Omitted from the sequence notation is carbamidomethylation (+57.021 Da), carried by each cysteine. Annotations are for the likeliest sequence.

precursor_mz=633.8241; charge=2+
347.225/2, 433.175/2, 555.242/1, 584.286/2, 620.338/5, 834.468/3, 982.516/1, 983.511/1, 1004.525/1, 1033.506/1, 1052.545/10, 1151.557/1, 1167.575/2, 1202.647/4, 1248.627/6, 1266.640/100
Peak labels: y3+ 347.23, y5+ 620.34, y6+ 834.47, y8+ 1052.55, y9+ 1167.58, y9++ 584.29, b4+ 433.18, b8+ 1033.51, p+ 1266.64
Interpretation: VDAM[Oxidation]K[hydroxyisobutyryl]SWLSK
Confidence: high
Elemental formula: C56H91N13O18S
Precursor mass error: +0.8 ppm
Intensity explained: 89%
Bond coverage: 6 of 9
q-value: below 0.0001
Protein match: Acylphosphatase-2 (Acyp2, P56375)
Position in protein: 66-75
Precursor neutral mass: 1265.634 Da
Residues the ladder does not order: A3-M4, S6-W7, S9-K10

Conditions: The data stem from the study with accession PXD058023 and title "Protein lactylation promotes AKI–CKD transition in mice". The sample material stems from Mus musculus. Sample details: material: kidney. For digestion, trypsin was used. Data were collected on timsTOF Pro. Processing: isotope clusters collapsed and converted to charge 1; other peaks left as measured.